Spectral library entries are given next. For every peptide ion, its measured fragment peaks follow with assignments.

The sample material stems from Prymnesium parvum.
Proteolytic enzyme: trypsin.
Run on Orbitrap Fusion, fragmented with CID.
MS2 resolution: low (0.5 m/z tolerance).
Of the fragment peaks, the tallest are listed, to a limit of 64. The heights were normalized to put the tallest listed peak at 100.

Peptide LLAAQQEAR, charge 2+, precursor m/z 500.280
175.10	17	y1
199.21	23	a2
227.15	20	b2
233.16	18	?
243.09	7	?
246.14	8	y2
254.14	6	?
256.11	6	?
261.15	15	?
272.20	8	?
284.13	6	?
288.26	22	?
298.19	11	b3
316.05	6	?
341.12	6	?
358.17	14	y3-NH3
359.23	9	?
369.26	9	b4
370.14	9	?
370.71	9	?
371.21	8	?
375.22	7	y3
385.21	6	?
387.17	8	y7²⁺
393.22	7	?
393.68	11	?
401.29	16	?
414.34	6	?
417.27	11	?
456.28	6	?
464.84	10	?
465.20	6	?
470.17	8	?
470.75	9	?
472.34	13	?
478.85	7	?
482.25	43	?
483.24	15	?
490.75	39	?
491.26	100	precursor-H2O²⁺
491.80	24	?
494.10	11	?
530.22	8	?
583.39	8	?
586.15	7	?
599.31	7	?
625.42	6	b6
629.24	11	?
631.41	15	y5
641.31	8	?
696.43	5	?
702.42	15	y6
712.26	22	?
715.45	10	?
721.37	8	?
738.34	29	?
739.28	24	?
757.45	12	?
759.30	6	?
773.43	60	y7
781.42	5	?
792.29	7	?
825.45	21	b8
843.51	13	?
ID confidence: firm, 98%

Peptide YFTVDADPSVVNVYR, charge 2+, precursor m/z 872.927
283.23	7	a2
311.26	6	b2
338.15	9	y2
394.15	14	b3-H2O
412.29	13	b3
484.25	6	?
493.25	11	b4-H2O
494.34	7	?
502.24	6	?
544.21	5	?
551.28	18	y4
552.27	11	?
563.27	14	?
608.29	10	b5-H2O
626.33	10	b5
650.42	23	y5
651.45	19	?
652.23	6	?
673.34	8	?
679.28	10	b6-H2O
680.44	8	?
697.26	6	b6
698.22	6	?
708.36	9	?
718.28	10	?
738.39	14	?
782.38	8	y14-H2O²⁺
790.44	17	?
794.45	15	b7-H2O
795.30	17	?
800.37	7	?
804.38	7	?
812.37	45	b7
813.45	37	?
842.44	6	?
855.46	8	?
855.87	6	?
864.36	24	?
864.91	24	?
905.54	11	?
933.21	7	?
933.58	80	y8
934.55	100	?
935.42	15	?
935.75	7	?
946.34	12	?
946.65	14	?
947.50	6	?
976.36	7	?
976.67	9	?
1048.58	27	y9
1049.67	36	?
1050.56	11	?
1096.48	11	?
1119.70	13	y10
1120.64	16	?
1195.57	6	?
1234.56	19	y11
1235.68	46	?
1236.68	14	?
1334.67	10	?
1362.67	6	?
1408.70	10	?
1435.71	10	?
ID confidence: firm, 99%

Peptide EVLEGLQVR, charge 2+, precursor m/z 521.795
175.18	23	y1
201.11	13	a2
229.15	18	b2
243.17	21	?
246.17	5	?
271.21	9	?
274.20	31	y2
275.19	5	?
296.26	4	?
299.19	16	?
300.20	7	?
317.26	9	?
324.21	32	b3-H2O
325.18	6	?
327.11	5	?
342.17	12	b3
351.17	5	?
399.18	4	?
402.29	67	y3
403.30	11	y3 13C
407.72	22	y7²⁺
408.20	9	?
416.26	16	?
428.17	5	?
453.21	27	b4-H2O
454.18	8	b4-H2O 13C
471.28	18	b4
485.32	12	?
487.08	4	?
503.76	5	?
504.25	7	?
505.39	7	?
510.32	14	b5-H2O
511.23	7	b5-H2O 13C
512.79	41	precursor-H2O²⁺
513.31	21	?
515.33	18	y4
529.32	5	?
548.97	4	?
559.26	7	?
572.44	100	y5
573.37	29	y5 13C
595.43	4	?
616.43	12	?
618.39	5	?
622.92	4	?
623.38	29	b6-H2O
624.33	8	b6-H2O 13C
628.31	7	?
641.38	4	b6
701.40	46	y6
702.43	16	y6 13C
717.42	10	?
727.40	5	?
745.44	23	?
751.38	7	b7-H2O
812.51	6	?
814.53	33	y7
815.49	15	y7 13C
850.53	12	b8-H2O
851.54	8	b8-H2O 13C
858.46	5	?
868.43	6	b8
869.41	4	b8 13C
ID confidence: firm, 99%

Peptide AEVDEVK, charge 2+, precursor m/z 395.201
129.17	11	y1-H2O
130.16	3	?
147.20	2	y1
155.09	8	?
158.11	4	?
173.14	25	a2
175.19	14	?
183.13	3	b2-H2O
185.19	2	?
201.15	48	b2
211.07	3	?
213.18	2	?
215.20	3	?
228.19	2	y2-H2O
229.15	4	y2-NH3
230.15	3	?
232.17	15	?
243.17	3	?
245.07	2	?
246.21	19	y2
272.16	3	a3
274.69	3	?
300.18	6	b3
304.17	3	?
330.72	10	?
331.21	10	?
340.15	3	?
356.14	4	?
360.13	17	?
367.43	4	?
368.72	4	?
373.12	3	?
375.21	3	y3
377.19	16	?
378.18	7	?
383.27	2	?
385.64	13	?
386.21	80	precursor-H2O²⁺
386.77	11	?
389.08	5	?
417.22	8	?
432.31	3	?
441.17	3	?
471.21	7	?
490.27	22	y4
522.24	6	?
535.67	3	?
540.33	5	?
543.35	5	?
544.25	4	b5
545.32	5	?
559.34	3	?
560.27	3	?
561.28	19	?
562.30	7	?
574.23	3	?
577.25	3	?
589.36	100	y5
590.22	3	y5 13C
642.24	2	?
643.33	3	b6
660.41	14	?
661.33	8	?
718.44	3	y6
ID confidence: firm, 99%